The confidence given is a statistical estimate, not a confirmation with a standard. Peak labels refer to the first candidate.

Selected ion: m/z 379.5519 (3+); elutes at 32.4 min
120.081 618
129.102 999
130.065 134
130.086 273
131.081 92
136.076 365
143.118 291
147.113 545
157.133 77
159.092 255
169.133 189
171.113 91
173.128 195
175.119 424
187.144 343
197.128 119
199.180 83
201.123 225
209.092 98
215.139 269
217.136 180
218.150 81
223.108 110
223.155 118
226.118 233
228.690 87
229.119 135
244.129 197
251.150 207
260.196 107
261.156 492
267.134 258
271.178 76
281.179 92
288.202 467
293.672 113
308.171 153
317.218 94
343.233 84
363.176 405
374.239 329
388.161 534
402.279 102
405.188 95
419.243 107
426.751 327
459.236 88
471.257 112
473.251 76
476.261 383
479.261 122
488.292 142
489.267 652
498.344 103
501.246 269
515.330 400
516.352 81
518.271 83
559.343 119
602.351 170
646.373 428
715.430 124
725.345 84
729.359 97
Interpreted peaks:
y1 +K 147.113
y2 +N 261.156
y2++ 131.081
y3 +L 374.239
y4 +D 489.267
y5 +I 602.351
y6 +I 715.430
y7++ +H 426.751
y1-H2O 129.102
y1-NH3 130.086
y2-NH3 244.129
y4-H2O 471.257
b4-NH3 405.188
b5-NH3 518.271
int GIH 308.171
int HIID 479.261
Match: NGIHIIDLNK, 0.99
Calculated monoisotopic mass: 1135.6350 Da
Precursor mass error: -1.0 ppm
Share of listed intensity explained: 33%
Bonds covered: 7 of 9
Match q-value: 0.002
Neutral mass: 1135.634 Da

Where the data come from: The protein sample was treated with trypsin for digestion. The fragmentation method was HCD, and the measurements were made on Q Exactive HF.